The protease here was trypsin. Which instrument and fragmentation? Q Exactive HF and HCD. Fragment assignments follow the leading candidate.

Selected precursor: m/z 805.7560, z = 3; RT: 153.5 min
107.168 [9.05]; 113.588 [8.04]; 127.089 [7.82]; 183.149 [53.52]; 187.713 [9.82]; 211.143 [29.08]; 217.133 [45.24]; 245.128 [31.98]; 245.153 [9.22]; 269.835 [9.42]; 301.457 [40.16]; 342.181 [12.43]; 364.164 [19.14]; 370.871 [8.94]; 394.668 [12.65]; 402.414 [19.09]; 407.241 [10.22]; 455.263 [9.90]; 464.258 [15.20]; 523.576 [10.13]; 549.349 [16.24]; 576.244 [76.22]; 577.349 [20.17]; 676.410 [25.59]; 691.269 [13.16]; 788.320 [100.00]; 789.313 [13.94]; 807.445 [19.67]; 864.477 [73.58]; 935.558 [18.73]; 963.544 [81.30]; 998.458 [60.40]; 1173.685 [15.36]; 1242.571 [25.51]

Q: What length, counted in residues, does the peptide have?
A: It contains 23 residues.

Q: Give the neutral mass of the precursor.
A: 2414.246 Da, where the mass equals 3 times (m/z − 1.00728).

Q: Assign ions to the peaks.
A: internal PI-CO = 183.149, internal PI = 211.143, internal PF-CO = 217.133, internal PF = 245.128, internal PFP = 342.181, y3+ = 364.164, y7++ = 394.668, b4+ = 407.241, internal PIPF = 455.263, b5+ = 464.258, a6+ = 549.349, y5+ = 576.244, b6+ = 577.349, b7+ = 676.410, y6+ = 691.269, y7+ = 788.320, b8+ = 807.445, b9+ = 864.477, b10+ = 963.544, y9+ = 998.458, b12+ = 1173.685, y11+ = 1242.571

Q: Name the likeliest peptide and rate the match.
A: AVVHGIVMGVPIPFPIPDPDGC(cam)K
Reliability: 99%

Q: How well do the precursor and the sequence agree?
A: Calculated m/z: 805.7570; error: -1.2 ppm.

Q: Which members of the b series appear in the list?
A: b4, b5, b6, b7, b8, b9, b10 and b12.

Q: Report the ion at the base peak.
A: The ion at m/z 788.320 is y7+, corresponding to the last 7 residues (PDPDGCK), charge 1+.

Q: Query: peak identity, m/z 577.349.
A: m/z 577.349 is due to b6+, that is, the first 6 residues (AVVHGI), charge 1+.